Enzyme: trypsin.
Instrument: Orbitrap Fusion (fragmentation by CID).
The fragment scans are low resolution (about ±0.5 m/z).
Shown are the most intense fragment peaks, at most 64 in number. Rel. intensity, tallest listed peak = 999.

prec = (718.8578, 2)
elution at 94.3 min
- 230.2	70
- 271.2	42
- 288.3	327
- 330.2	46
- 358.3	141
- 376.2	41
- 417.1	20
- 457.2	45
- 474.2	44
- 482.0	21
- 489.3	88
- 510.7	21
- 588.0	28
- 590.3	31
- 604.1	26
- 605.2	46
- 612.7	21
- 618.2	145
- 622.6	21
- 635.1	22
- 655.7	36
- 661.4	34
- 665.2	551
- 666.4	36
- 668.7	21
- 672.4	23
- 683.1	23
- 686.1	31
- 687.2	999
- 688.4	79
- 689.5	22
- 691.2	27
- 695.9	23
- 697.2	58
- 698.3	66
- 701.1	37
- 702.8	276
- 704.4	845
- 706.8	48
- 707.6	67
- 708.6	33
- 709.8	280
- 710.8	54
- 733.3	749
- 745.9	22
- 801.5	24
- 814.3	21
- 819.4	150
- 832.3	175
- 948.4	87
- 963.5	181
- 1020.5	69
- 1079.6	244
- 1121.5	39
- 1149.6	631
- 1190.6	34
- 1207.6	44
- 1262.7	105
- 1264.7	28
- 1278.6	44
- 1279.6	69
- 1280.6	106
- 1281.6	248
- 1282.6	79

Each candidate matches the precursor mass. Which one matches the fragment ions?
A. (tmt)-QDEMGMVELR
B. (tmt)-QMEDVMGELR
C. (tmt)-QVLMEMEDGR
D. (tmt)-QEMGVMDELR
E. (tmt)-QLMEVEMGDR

B, namely (tmt)-QMEDVMGELR.

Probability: 0.99
Fragment ions: 288.3 [y2], 474.2 [y4], 704.4 [y6], 819.4 [y7], 948.4 [y8], 1079.6 [y9], 358.3 [b1], 489.3 [b2], 618.2 [b3], 733.3 [b4], 832.3 [b5], 963.5 [b6], 1020.5 [b7], 1149.6 [b8], 1262.7 [b9], 271.2 [y2-NH3], 457.2 [y4-NH3], 801.5 [y7-H2O], 330.2 [a1], 590.3 [a3], 1121.5 [a8], 709.8 [prec-H2O++]